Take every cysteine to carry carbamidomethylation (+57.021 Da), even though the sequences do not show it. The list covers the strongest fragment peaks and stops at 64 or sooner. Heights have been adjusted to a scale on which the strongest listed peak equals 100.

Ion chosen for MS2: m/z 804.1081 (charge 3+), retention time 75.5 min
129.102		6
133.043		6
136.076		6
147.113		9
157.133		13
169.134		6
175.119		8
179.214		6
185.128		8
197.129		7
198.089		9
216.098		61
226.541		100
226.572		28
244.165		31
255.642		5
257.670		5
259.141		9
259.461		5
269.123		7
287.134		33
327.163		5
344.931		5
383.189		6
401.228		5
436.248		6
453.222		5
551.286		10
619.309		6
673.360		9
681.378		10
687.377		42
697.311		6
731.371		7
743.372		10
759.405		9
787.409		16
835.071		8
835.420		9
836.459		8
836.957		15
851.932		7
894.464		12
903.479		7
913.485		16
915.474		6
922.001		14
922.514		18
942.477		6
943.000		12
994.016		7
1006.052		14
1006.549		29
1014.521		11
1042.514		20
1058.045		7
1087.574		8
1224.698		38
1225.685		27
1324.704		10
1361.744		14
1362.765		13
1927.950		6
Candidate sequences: {"NTALPAPDVAVHPLLVDPSSVAAR": 0.90}
Calculated mass: 2409.3016 Da | Precursor error: +0.4 ppm | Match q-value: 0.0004 | Observed mass: 2409.302 Da | Residues the ladder does not order: N1-T2, P5-A6, P7-V11, P13-D17, P18-A23
Fragment assignments:
  175.119 y1
  198.089 b2-H2O
  216.098 b2
  259.141 a3
  269.123 b3-H2O
  287.134 b3
  383.189 b4-NH3
  551.286 b6-NH3
  681.378 y13²⁺
  687.377 y7
  913.485 y18-NH3²⁺
  922.001 y18²⁺
  1006.052 y20²⁺
  1006.549 y20²⁺ isotope
  1224.698 y12
  1361.744 y13

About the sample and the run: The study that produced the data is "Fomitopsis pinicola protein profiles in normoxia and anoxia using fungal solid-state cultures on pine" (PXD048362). This sample is of Fomitopsis pinicola origin. Proteins were digested with trypsin. Instrument used: Orbitrap Exploris 480.